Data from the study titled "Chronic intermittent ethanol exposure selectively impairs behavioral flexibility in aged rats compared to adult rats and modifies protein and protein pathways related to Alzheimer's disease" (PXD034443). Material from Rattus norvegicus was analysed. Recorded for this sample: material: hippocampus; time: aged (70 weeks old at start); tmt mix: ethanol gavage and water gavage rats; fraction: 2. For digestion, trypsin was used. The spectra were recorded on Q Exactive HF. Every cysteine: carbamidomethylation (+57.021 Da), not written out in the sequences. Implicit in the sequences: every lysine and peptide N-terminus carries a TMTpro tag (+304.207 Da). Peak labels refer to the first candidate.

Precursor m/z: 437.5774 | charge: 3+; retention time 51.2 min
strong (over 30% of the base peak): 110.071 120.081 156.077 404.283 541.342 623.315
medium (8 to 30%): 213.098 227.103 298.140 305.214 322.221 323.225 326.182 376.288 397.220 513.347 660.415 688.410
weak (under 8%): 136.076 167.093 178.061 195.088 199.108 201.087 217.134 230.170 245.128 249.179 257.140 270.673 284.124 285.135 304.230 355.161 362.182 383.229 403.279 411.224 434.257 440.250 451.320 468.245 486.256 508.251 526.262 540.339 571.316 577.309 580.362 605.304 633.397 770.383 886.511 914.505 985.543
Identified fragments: y1 = 156.077, y2 = 213.098, y3 = 326.182, y4 = 397.220, y5 = 526.262, y6 = 623.315, y7 = 770.383, b1 = 404.283, b2 = 541.342, b3 = 688.410, b5 = 914.505, b6 = 985.543, y2-H2O = 195.088, y5-H2O = 508.251, y6-H2O = 605.304, a1 = 376.288, a2 = 513.347, a3 = 660.415, a5 = 886.511, int(PE-CO) = 199.108, int(EA) = 201.087, int(FP-CO) = 217.134, int(PE) = 227.103, int(FP) = 245.128, int(HF-CO) = 257.140, int(HF) = 285.135, int(PEA) = 298.140, int(PEAL) = 411.224, int(PEALG) = 468.245, immonium H = 110.071, immonium F = 120.081, tag ion = 305.214
ID: VHFPEALGH
Match confidence: confident
Molecular formula: C55[13C]7H92N14[15N]2O15; Calculated mass: 1309.7104 Da; Mass error: +0.0 ppm; Source protein: Membrane-associated phosphatidylinositol transfer protein 1 (Pitpnm1, Q5U2N3); Species: Rattus norvegicus; Observed mass: 1309.710 Da; Specificity: one end was not made by the enzyme; Order taken from the database: none